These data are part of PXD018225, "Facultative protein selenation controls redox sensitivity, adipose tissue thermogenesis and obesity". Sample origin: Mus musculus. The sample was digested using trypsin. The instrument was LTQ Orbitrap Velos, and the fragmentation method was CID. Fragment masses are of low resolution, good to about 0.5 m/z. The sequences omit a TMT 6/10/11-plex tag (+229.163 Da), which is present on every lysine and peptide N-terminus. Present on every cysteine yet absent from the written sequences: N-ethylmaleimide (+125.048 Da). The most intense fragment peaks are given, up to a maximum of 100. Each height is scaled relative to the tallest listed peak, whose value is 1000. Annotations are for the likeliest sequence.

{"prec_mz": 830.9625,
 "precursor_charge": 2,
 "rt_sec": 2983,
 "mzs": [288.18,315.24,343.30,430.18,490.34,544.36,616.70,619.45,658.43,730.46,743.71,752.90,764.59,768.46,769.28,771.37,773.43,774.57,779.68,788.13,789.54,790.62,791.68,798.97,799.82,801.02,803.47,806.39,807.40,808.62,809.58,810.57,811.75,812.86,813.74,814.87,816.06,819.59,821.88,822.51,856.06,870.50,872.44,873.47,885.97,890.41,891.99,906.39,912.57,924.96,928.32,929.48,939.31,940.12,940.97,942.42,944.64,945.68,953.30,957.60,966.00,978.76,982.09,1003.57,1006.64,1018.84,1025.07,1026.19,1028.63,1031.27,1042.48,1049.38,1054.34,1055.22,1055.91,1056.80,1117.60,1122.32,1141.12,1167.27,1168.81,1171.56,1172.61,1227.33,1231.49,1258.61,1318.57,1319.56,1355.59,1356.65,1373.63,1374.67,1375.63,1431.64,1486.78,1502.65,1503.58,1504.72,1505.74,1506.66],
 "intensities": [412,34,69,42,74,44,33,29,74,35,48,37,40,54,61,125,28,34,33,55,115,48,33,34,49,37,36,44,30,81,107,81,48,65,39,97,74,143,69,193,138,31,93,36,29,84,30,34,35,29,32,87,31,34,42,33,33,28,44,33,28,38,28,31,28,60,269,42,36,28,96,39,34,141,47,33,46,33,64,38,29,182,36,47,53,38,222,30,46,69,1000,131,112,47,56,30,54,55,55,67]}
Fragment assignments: y2 288.18; y4 490.34; y7 789.54; y8 890.41; y9 1003.57; y10 1117.60; y11 1231.49; y12 1318.57; b1 343.30; b2 430.18; b3 544.36; b4 658.43; b5 771.37; b6 872.44; b7 929.48; b8 1042.48; b9 1171.56; b10 1258.61; b11 1373.63; b12 1486.78; b11-H2O 1355.59; b11-NH3 1356.65; a1 315.24; y7 13C 790.62; b9 13C 1172.61; y12 13C 1319.56; b11 13C 1374.67
Sequences that fit: {"ISNNLTGLESDLR": "99%"}
Mods: only the fixed ones
Formula: C67[13C]4H122N19[15N]O25
Calculated monoisotopic mass: 1659.8995 Da
Precursor mass error: +6.6 ppm
Share of listed intensity explained: 46%
Backbone bonds with an ion: 12 of 12
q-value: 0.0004
Source protein: Torsin-3A (Tor3a, Q9ER38)
Position in protein: 107-119
Species: Mus musculus
Observed mass: 1659.910 Da